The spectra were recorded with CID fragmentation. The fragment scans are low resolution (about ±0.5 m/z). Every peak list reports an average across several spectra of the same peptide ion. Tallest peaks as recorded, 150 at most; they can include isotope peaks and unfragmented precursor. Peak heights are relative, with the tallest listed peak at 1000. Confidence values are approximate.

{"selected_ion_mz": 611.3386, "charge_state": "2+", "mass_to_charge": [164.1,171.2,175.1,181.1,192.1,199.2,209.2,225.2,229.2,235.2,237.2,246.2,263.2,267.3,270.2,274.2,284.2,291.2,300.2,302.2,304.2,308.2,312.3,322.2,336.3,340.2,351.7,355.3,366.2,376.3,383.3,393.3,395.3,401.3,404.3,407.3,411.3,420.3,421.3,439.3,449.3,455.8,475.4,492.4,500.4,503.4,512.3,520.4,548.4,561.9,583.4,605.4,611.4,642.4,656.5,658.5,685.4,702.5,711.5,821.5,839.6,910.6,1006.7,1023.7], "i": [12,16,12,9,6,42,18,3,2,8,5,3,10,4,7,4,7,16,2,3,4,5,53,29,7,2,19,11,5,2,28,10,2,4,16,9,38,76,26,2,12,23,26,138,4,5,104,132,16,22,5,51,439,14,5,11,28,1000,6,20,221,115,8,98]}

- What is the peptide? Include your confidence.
  VVLAHPGGGSTAR
Assignment confidence: 0.99

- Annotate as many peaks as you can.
  605.4 (y7), 702.5 (y8), 839.6 (y9), 420.3 (y9^2), 910.6 (y10), 455.8 (y10^2), 1023.7 (y11), 512.3 (y11^2), 561.9 (y12^2), 199.2 (b2), 312.3 (b3), 383.3 (b4), 520.4 (b5), 685.4 (y8-NH3), 411.3 (y9-H2O^2), 492.4 (a5)